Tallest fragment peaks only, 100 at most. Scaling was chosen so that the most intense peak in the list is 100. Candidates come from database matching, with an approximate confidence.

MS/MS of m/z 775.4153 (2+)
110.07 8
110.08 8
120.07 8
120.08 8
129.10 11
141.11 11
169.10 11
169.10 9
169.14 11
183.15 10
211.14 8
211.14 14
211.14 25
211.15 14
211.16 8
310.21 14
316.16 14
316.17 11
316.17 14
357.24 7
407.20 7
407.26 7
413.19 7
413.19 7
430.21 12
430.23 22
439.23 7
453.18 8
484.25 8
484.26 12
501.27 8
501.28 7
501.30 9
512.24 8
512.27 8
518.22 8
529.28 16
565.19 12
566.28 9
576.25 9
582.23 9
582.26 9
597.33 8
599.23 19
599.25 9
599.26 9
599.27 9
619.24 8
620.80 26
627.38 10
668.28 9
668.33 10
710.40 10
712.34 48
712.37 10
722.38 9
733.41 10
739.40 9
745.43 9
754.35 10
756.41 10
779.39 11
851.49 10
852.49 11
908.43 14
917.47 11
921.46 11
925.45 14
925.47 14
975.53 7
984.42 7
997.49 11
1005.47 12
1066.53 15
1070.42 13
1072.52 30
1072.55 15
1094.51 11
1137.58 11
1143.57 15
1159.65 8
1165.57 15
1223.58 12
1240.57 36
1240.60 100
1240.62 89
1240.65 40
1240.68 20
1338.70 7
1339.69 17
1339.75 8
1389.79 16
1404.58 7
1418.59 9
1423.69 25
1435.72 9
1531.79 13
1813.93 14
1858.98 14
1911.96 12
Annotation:
  599.25 y7
  712.34 y8 +I
  925.45 y10 +NV
  1072.52 y11 +F
  1143.57 y12 +A
  1240.60 y13 +P
  620.80 y13^2
  1339.69 y14 +V
  211.14 b2 +LP
  310.21 b3 +V
  407.26 b4 +P
  739.40 b7 +AFN
  582.23 y7-NH3
  908.43 y10-NH3
  1223.58 y13-NH3
  722.38 b7-NH3
  316.17 internal PAF
  110.07 imm(H)
Peptide: LPVPAFNVINGGSHAG [near certain]
Elemental formula: C70H108N20O20
Monoisotopic mass: 1548.8049 Da
Matched intensity: 27%
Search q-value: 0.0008
Order not fixed by the main ion series: L1-P2, N10-G16

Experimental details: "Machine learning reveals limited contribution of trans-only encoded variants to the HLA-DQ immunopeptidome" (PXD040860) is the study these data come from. The sample comes from Homo sapiens. The sample: run type: fraction series; strain: IHW09043; material: HLA-homozygous B lymphoblastoid cells; medium: RPMI with 15% fetal bovine serum and sodium pyruvate; extract: HLA-DQ-bound peptides (SPVL3 antibody affinity eluate); fraction: RP-HPLC fraction 22. Measurement was carried out with no protease digestion. The instrument used was TripleTOF 5600.